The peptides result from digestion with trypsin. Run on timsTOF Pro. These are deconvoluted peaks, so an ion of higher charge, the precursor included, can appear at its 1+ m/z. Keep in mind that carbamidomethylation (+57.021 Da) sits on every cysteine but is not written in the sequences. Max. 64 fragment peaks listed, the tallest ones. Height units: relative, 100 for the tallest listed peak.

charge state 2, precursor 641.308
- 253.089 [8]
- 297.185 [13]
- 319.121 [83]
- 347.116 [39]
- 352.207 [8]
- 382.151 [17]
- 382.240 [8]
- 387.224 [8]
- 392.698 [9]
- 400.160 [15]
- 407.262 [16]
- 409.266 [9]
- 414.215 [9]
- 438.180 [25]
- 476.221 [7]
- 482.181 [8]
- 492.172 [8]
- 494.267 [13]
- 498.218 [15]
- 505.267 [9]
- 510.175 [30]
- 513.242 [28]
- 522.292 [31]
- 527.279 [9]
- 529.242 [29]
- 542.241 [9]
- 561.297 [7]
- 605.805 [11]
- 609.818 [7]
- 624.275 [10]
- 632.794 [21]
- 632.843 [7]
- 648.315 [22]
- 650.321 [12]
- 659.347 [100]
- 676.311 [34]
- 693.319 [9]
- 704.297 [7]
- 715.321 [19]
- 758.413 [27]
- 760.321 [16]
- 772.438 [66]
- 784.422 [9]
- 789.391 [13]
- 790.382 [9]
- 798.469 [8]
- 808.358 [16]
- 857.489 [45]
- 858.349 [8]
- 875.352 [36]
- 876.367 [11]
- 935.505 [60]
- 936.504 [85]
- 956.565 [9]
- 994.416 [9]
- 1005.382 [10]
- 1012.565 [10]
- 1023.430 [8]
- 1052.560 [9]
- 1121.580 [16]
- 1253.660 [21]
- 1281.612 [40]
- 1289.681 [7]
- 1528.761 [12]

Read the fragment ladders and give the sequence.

Precursor (2+) at m/z 641.308: neutral mass 1280.601 Da.

y series read C-terminus first; origin at water plus a proton (19.018):
y 407.262: +388.244 = a gap that this step does not resolve
y 522.292: +115.030 = D
y 659.347: +137.055 = H
y 772.438: +113.091 = L/I
y 935.505: +163.067 = Y
y 1121.580: +186.075 = W
From the last y ion to the intact peptide (MH+): 160.03 = C(+57.02)

Here is the b series, read from the N-terminus and starting from a proton (1.007):
b2 347.116: +346.109 = a mass that would fit C(+57.02) + W
b3 510.175: +163.059 = Y
b5 760.321: +250.146 = a mass that would fit H + L/I
b6 875.352: +115.031 = D
Spacing between the final b ion and MH+ minus water: 388.25 = a gap that this step does not resolve

From these steps alone: CWYLHD[388.244]. Leu and Ile weigh the same, so both are written L.

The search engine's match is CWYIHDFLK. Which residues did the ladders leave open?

The gap of 388.244 is FLK, calculated 388.247.
The whole peptide comes to 1280.601 Da, against 1280.601 measured.

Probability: 99%
Fragment assignments: 659.35 y5, 319.12 a2, 772.44 y6, 935.51 y7, 1281.61 parent, 347.12 b2, 875.35 b6, 522.29 y4, 510.18 b3, 529.24 internal YIHD, 513.24 internal IHDF, 438.18 b6^2, 632.79 parent-NH3^2, 1121.58 y8, 760.32 b5, 407.26 y3, 400.16 internal HDF, 505.27 y4-NH3, 414.22 internal YIH, 482.18 a3, 492.17 b3-H2O, 561.30 y8^2